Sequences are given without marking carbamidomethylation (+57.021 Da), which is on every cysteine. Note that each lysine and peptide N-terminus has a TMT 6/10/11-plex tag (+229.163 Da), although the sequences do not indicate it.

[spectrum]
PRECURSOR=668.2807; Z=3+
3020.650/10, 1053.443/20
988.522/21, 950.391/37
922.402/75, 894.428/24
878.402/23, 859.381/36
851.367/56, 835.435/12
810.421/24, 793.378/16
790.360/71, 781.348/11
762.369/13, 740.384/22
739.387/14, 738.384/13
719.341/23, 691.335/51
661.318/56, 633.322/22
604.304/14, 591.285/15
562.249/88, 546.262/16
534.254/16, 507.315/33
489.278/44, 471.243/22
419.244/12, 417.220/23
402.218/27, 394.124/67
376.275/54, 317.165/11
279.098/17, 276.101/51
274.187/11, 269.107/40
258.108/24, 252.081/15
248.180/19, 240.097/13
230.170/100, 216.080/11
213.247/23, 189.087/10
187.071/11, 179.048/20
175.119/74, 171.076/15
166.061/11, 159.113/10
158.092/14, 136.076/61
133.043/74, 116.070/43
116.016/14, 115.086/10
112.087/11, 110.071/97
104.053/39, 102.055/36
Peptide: GDCVECMACSDNTVR, probability 99%
Modifications: only the fixed ones
Backbone bonds with an ion: 12 of 14
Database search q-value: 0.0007
Neutral mass: 2001.820 Da
Residues whose order the peaks leave open: G1-D2, N12-T13
What each peak is: whole tag 230.170, b3+ 562.249, y8+ 922.402, C(cam) immonium 133.043, y1+ 175.119, b5+ 790.360, y7+ 851.367, b4+ 661.318, y6+ 691.335, y4+ 489.278, M immonium 104.053, b6+ 950.391, E immonium 102.055, b2+ 402.218, a4+ 633.322, y9+ 1053.443, a3+ 534.254, y1-NH3+ 158.092, y5+ 604.304, a5+ 762.369, y2+ 274.187, R-NH3 immonium 112.087

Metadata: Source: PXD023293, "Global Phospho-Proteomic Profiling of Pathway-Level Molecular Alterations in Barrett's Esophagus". The sample was obtained from Homo sapiens. The sample: material: esophageal biopsy; multiplexed: Barrett's esophagus, paired adjacent normal and non-Barrett's control biopsies. Enzyme used for proteolysis: trypsin. Data were collected on Q Exactive HF-X. The peak lists were processed by MaxQuant, which moves fragments of known charge to their 1+ m/z.